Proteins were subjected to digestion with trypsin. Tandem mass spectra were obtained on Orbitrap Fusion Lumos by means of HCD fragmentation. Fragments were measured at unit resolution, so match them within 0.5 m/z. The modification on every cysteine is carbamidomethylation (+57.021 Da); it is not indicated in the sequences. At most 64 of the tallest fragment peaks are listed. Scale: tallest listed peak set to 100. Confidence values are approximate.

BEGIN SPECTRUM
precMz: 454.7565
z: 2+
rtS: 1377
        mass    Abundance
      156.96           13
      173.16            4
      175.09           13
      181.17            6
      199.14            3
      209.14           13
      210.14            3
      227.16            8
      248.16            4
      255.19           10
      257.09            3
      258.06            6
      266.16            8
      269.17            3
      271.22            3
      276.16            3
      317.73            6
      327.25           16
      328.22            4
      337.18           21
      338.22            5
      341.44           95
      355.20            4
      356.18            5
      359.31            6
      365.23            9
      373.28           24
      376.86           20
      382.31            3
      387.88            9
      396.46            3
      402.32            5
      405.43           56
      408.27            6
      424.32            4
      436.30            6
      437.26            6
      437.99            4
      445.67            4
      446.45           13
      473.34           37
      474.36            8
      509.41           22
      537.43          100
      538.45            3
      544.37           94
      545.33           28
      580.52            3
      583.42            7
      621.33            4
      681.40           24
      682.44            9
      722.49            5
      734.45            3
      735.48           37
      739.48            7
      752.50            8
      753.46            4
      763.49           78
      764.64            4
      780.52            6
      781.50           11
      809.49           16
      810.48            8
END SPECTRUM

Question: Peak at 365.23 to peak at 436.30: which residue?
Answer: The match is alanine (A): gap 71.07, residue mass 71.04.

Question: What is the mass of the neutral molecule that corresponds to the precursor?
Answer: Applying (m/z − 1.00728) × 2 yields 907.498 Da.

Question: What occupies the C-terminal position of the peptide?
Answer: The residue is arginine (R).

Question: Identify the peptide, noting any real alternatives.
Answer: VGAHAANIR (very strong, 99%)

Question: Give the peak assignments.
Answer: y_1 (175.09); y_3 (402.32); y_4 (473.34); y_5 (544.37); y_6 (681.40); y_6++ (341.44); y_7 (752.50); y_7++ (376.86); y_8 (809.49); y_8++ (405.43); b_4 (365.23); b_5 (436.30); b_7 (621.33); b_8 (734.45); y_2-NH3 (271.22); a_5 (408.27); y_4 iso1 (474.36); y_5 iso1 (545.33); y_6 iso1 (682.44); y_7 iso1 (753.46); y_8 iso1 (810.48)

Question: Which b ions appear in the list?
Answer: b4, b5, b7 and b8.

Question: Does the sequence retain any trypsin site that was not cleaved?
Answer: Zero.